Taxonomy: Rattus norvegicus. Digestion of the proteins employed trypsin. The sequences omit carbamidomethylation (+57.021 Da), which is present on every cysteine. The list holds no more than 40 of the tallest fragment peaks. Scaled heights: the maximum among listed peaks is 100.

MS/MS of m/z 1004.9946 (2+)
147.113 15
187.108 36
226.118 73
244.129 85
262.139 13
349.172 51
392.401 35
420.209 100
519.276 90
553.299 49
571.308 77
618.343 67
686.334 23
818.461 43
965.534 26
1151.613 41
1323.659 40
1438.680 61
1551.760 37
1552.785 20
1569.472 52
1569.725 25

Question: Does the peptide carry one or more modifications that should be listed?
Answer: Yes, report deamidation on N6.

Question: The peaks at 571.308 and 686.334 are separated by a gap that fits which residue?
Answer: Taking the difference yields 115.026, in agreement with asparagine (N) with deamidation, residue mass 115.027.

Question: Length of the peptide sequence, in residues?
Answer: 18 residues.

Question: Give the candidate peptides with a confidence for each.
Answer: DVDKLN[Deamidated]GDWFSIVVASDK - high, 99%

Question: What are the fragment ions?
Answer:
y1+ 147.113
a2+ 187.108
y2-H2O+ 244.129
y2+ 262.139
y3+ 349.172
y4+ 420.209
y5+ 519.276
b5-H2O+ 553.299
b5+ 571.308
y6+ 618.343
b6+ 686.334
y8+ 818.461
y9+ 965.534
y10+ 1151.613
y12+ 1323.659
y13+ 1438.680
y14+ 1551.760

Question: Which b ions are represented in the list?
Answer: b5 and b6.

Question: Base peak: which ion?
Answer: The ion y4+ gives the peak at m/z 420.209; it corresponds to the last 4 residues (ASDK), charge 1+.

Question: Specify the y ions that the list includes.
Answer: y1, y2, y3, y4, y5, y6, y8, y9, y10, y12, y13 and y14.

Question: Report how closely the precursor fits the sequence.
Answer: With a calculated m/z of 1004.9967, the error comes to -2.1 ppm.